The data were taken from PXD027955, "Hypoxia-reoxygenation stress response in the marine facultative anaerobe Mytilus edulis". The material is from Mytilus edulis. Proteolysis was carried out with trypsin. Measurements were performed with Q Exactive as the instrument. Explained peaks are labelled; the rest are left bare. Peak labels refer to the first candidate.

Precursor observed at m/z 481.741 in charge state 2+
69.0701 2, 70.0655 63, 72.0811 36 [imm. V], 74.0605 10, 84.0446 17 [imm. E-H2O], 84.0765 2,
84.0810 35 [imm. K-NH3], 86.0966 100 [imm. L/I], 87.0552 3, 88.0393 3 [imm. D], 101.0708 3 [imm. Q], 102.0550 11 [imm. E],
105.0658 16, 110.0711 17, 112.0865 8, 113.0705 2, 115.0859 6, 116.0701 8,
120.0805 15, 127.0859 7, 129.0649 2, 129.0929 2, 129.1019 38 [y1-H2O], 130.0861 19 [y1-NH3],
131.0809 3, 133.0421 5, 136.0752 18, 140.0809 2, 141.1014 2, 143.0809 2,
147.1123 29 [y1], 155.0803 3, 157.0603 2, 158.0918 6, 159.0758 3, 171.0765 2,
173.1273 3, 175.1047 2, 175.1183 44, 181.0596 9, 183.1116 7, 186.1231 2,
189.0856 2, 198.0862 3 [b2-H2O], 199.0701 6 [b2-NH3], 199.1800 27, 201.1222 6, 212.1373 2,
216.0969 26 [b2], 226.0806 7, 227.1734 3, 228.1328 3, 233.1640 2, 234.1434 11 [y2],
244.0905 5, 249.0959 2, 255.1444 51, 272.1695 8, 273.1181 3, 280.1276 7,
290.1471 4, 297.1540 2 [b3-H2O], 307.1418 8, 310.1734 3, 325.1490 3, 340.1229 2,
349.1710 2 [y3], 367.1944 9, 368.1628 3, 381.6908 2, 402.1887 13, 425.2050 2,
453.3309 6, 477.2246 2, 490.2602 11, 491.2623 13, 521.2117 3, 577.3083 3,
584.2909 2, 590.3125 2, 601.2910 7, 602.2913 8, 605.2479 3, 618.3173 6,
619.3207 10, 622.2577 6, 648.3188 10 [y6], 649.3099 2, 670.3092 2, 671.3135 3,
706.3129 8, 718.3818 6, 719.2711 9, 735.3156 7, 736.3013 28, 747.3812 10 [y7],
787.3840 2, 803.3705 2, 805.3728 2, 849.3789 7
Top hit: SQVGLEDSK
Certainty: 98%
PTMs: none; Molecular formula: C39H67N11O17; Intensity explained: 37%; Bond coverage: 5 of 8; Observed mass: 961.467 Da